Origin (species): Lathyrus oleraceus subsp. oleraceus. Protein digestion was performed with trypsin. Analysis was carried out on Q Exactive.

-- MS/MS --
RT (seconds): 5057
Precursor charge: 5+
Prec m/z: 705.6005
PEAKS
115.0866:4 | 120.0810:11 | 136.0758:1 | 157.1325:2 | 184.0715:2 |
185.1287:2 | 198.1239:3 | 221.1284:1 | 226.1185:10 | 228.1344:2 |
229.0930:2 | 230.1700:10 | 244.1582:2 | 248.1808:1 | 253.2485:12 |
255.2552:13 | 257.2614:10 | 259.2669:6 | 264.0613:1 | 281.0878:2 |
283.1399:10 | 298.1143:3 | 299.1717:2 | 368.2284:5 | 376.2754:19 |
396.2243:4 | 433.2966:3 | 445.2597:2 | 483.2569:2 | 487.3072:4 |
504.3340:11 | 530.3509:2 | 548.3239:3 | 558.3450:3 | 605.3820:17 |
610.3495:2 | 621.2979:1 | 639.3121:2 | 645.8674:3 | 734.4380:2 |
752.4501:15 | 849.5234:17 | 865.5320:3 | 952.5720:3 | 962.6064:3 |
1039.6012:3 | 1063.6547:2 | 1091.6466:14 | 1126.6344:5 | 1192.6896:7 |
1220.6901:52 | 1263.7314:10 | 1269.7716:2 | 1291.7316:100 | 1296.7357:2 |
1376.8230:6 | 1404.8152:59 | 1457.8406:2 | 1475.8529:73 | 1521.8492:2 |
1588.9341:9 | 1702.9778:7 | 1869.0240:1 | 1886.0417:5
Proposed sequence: [TMT6plex]-FK[TMT6plex]DLEEAIALNNSVPQGLSSSIFTQK[TMT6plex], probability 0.99
Chemical formula: C150[13C]12H262N35[15N]3O48 | Mass error: +3.4 ppm | Matched intensity: 86% | Bonds covered: 19 of 25 | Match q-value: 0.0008 | Measured neutral mass: 3522.966 Da
Fragment annotation: y1 = 376.2754, y2 = 504.3340, y3 = 605.3820, y4 = 752.4501, y5 = 865.5320, y6 = 952.5720, y7 = 1039.6012, y8 = 1126.6344, y10 = 1296.7357, y12 = 1521.8492, b3 = 849.5234, b4 = 962.6064, b5 = 1091.6466, b6 = 1220.6901, b7 = 1291.7316, b8 = 1404.8152, b9 = 1475.8529, b10 = 1588.9341, b11 = 1702.9778, y2-NH3 = 487.3072, y2-NH3++ = 244.1582, y4-H2O = 734.4380, b9-H2O = 1457.8406, b13-H2O = 1886.0417, a5 = 1063.6547, a6 = 1192.6896, a7 = 1263.7314, a8 = 1376.8230, internal-AI-CO = 157.1325, internal-AI = 185.1287, internal-PQ-CO = 198.1239, internal-PQ = 226.1185, internal-LN = 228.1344, internal-NN = 229.0930, internal-PQG = 283.1399, internal-ALN = 299.1717, internal-PQGL = 396.2243, internal-PQGLS = 483.2569, immonium F = 120.0810, tag ion = 230.1700